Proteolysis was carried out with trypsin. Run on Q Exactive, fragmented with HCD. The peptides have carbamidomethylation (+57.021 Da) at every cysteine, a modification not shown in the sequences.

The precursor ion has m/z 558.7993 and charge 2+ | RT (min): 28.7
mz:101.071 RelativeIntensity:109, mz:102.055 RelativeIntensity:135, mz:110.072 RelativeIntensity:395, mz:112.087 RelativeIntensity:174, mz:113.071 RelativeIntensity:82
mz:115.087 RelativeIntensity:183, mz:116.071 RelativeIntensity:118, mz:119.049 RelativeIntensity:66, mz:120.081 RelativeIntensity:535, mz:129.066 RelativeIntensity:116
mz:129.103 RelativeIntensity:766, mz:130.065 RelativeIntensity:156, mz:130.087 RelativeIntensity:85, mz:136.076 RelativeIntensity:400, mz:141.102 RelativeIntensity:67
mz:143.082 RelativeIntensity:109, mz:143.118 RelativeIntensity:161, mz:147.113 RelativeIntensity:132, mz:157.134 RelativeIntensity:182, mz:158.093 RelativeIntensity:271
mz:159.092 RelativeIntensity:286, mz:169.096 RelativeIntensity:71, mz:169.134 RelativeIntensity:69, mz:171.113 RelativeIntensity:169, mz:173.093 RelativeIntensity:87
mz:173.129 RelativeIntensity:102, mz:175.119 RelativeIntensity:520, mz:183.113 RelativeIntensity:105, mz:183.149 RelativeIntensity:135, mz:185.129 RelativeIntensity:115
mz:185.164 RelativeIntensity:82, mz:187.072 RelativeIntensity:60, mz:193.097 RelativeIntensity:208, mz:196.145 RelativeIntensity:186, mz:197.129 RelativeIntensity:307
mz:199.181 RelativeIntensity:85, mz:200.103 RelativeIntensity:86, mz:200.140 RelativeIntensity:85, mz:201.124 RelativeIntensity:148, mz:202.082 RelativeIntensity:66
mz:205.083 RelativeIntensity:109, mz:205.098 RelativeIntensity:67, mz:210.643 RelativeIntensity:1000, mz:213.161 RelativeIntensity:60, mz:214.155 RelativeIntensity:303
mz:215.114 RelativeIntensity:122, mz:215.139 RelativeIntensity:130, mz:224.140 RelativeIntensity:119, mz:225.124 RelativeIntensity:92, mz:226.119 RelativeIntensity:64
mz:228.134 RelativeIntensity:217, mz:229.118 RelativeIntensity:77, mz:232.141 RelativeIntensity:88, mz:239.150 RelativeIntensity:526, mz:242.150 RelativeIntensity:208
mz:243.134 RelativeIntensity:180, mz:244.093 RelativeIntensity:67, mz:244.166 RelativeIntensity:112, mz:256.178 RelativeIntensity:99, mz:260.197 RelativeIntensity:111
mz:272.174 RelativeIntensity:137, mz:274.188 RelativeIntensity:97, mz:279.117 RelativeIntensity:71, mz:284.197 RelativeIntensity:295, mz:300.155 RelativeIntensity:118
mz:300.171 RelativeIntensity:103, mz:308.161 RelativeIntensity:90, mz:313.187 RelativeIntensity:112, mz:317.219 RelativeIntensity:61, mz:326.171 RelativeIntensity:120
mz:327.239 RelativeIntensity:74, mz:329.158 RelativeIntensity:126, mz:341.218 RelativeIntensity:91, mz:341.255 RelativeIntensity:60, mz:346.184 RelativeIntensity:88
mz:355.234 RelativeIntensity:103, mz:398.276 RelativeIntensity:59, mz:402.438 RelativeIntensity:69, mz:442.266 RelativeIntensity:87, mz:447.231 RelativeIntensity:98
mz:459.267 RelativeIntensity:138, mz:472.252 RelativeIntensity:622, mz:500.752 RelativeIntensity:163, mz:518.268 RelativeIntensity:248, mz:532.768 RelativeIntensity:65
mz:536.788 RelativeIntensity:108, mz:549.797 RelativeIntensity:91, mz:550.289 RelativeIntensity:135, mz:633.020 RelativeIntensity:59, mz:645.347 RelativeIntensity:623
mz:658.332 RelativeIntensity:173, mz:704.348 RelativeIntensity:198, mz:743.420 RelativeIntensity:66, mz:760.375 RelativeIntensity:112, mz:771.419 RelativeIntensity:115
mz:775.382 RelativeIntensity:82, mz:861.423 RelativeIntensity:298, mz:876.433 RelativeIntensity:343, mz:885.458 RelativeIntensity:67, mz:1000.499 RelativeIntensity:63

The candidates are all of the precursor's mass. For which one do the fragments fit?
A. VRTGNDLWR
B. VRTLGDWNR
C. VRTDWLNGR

Answer: C (VRTDWLNGR).

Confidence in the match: 99%
What each peak is: 175.12 y1 +R | 232.14 y2 +G | 346.18 y3 +N | 459.27 y4 +L | 645.35 y5 +W | 760.38 y6 +D | 861.42 y7 +T | 256.18 b2 +VR | 472.25 b4 +TD | 658.33 b5 +W | 771.42 b6 +L | 885.46 b7 +N | 158.09 y1-NH3 | 215.11 y2-NH3 | 329.16 y3-NH3 | 1000.50 y8-NH3 | 500.75 y8-NH3++ | 239.15 b2-NH3 | 743.42 a6 | 549.80 p-H2O++ | 550.29 p-NH3++ | 112.09 immonium R-NH3 | 159.09 immonium W